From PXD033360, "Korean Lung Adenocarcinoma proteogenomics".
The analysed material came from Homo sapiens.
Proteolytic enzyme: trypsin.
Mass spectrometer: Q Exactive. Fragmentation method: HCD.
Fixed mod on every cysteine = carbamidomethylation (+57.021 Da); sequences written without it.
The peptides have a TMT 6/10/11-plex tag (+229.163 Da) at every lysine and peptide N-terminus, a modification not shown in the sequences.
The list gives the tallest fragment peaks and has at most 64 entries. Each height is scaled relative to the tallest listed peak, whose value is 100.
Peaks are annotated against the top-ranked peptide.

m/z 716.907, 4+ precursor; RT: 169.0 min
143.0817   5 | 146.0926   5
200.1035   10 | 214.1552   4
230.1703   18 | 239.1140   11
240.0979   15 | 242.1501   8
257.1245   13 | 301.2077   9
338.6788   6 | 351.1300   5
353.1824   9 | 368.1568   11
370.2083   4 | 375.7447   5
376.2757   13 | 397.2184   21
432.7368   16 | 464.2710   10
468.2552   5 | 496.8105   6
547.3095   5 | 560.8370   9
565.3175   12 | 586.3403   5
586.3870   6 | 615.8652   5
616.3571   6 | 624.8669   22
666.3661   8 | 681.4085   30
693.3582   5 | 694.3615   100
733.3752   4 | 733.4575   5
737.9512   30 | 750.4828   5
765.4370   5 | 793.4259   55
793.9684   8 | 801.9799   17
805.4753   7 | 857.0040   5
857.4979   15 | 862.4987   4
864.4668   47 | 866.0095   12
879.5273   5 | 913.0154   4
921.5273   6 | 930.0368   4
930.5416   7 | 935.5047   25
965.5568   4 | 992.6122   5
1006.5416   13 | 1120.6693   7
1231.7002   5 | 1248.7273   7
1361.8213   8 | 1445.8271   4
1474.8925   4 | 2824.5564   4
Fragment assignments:
376.2757 y1 +K
750.4828 y4 +FAR
375.7447 y4(2+)
879.5273 y5 +E
992.6122 y6 +L
496.8105 y6(2+)
1120.6693 y7 +Q
560.8370 y7(2+)
1248.7273 y8 +Q
624.8669 y8(2+)
1361.8213 y9 +L
681.4085 y9(2+)
1474.8925 y10 +L
737.9512 y10(2+)
801.9799 y11(2+) +Q
866.0095 y12(2+) +Q
930.0368 y13(2+) +Q
965.5568 y14(2+) +A
301.2077 b1 +A
464.2710 b2 +Y
565.3175 b3 +T
694.3615 b4 +E
793.4259 b5 +V
864.4668 b6 +A
935.5047 b7 +A
1006.5416 b8 +A
586.3870 y3-NH3
733.4575 y4-NH3
862.4987 y5-NH3
1231.7002 y8-NH3
615.8652 y8-H2O(2+)
616.3571 y8-NH3(2+)
857.0040 y12-H2O(2+)
857.4979 y12-NH3(2+)
921.5273 y13-NH3(2+)
547.3095 b3-H2O
666.3661 a4
765.4370 a5
143.0817 int AA
200.1035 int AQ
214.1552 int QL-CO
242.1501 int QL
257.1245 int QQ
370.2083 int QQL
230.1703 cleaved tag
930.5416 y13(2+)+i
Proposed sequence: AYTEVAAAQQQLLQQLEFARK (prob. 0.99)
Modified residues: only the fixed ones
Elemental formula: C123[13C]8H212N32[15N]2O37
Intensity explained: 81%
Bond coverage: 18 of 20
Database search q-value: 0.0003
Protein: Envoplakin (EVPL, Q92817)
Protein positions: 863-883
Taxon: Homo sapiens
Observed mass: 2863.599 Da